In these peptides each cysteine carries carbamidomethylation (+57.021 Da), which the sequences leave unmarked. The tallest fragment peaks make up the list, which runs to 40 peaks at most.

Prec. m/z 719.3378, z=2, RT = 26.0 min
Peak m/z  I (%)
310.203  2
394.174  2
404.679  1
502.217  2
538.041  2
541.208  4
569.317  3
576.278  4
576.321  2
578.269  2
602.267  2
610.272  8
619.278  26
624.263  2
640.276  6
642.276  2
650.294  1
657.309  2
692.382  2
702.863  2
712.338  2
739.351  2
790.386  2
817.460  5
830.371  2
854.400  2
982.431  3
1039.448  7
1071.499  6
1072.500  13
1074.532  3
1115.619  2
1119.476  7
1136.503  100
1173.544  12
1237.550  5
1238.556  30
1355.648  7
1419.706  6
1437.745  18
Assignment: TVTPGENVVM[Oxidation]SCK
Chance of being right: 99%
Close rivals: n/a
Chemical formula: C58H100N16O22S2
Calculated mass: 1436.6640 Da
Mass error: -2.0 ppm
Bonds covered: 8 of 12
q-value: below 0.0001
Observed mass: 1436.661 Da
Stretches of unproven order: T1-V2, E6-N7, S11-K13
Assigned peaks:
* 394.174 = y3
* 541.208 = y4
* 576.278 = y5-CH4SO
* 610.272 = y11-H2O^2+
* 619.278 = y11^2+
* 640.276 = y5
* 739.351 = y6
* 982.431 = y8
* 1039.448 = y9
* 1072.500 = y10-CH4SO
* 1119.476 = y10-NH3
* 1136.503 = y10
* 1173.544 = y11-CH4SO
* 1237.550 = y11

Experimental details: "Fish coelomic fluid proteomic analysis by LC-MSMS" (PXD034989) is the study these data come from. The sample was digested using trypsin. Instrument used: timsTOF Pro.